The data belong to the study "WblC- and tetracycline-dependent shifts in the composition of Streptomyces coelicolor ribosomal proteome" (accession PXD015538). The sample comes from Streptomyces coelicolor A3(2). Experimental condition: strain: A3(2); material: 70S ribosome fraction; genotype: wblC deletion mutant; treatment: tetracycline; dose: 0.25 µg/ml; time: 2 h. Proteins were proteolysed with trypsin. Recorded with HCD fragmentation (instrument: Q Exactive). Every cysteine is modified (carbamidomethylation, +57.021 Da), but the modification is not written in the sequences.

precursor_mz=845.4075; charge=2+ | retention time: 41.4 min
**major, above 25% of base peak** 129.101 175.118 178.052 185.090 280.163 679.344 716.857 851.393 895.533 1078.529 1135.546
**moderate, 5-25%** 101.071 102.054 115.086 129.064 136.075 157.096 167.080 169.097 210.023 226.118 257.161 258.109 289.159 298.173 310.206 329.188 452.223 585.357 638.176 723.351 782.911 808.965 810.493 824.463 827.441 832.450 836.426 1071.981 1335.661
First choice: AGEPSIGGGLGDQVYNR
Probability: 0.99
Other contenders: -
Chemical formula: C71H112N22O26; Calculated mass: 1688.8118 Da; Precursor mass error: -6.7 ppm; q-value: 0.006; From protein: ATP-dependent Clp protease proteolytic subunit 1 (clpP1, Q9F315); Location: 23-39; Protein's organism: Streptomyces coelicolor; Measured neutral mass: 1688.800 Da
Peak annotations:
101.071  a2
102.054  E immonium
129.064  b2
136.075  Y immonium
157.096  PS-CO internal
167.080  PS-H2O internal
175.118  y1
185.090  PS internal
258.109  b3
280.163  PSI-H2O internal
289.159  y2
298.173  PSI internal
452.223  y3
679.344  y5
716.857  y14++
851.393  y7
1078.529  y10
1135.546  y11
1335.661  y13